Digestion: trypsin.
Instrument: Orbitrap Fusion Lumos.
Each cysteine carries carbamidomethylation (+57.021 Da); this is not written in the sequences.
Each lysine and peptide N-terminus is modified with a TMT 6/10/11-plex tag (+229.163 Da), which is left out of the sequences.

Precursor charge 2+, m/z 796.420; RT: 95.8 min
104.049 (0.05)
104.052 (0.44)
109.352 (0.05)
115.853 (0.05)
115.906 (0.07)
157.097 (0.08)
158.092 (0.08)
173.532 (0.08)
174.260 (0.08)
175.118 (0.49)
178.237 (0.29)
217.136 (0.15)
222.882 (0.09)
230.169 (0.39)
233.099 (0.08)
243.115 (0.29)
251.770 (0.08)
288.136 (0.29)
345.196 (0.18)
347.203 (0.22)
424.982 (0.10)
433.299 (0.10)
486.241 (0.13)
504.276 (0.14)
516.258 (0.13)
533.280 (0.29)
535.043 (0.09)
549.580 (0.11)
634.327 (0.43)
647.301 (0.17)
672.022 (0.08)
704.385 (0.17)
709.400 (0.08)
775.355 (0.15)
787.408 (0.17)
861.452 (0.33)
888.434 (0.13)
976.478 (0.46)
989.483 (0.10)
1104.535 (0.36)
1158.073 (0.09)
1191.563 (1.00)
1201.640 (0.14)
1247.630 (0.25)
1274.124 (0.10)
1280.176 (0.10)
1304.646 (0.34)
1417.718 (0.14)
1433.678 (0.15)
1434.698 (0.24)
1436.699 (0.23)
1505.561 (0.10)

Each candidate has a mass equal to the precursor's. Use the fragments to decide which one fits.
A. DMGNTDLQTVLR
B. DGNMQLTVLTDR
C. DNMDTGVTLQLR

B
Tally of matched b and y ions: 8 for A, 12 for B and 5 for C.

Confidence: very high, 99%
Peak identities: y1+ 175.12, y4+ 504.28, y6+ 704.39, y11+ 1247.63, b1+ 345.20, b3+ 516.26, b4+ 647.30, b5+ 775.36, b6+ 888.43, b7+ 989.48, b9+ 1201.64, b11+ 1417.72, y1-NH3+ 158.09, p-H2O++ 787.41, imm M 104.05, tag ion 230.17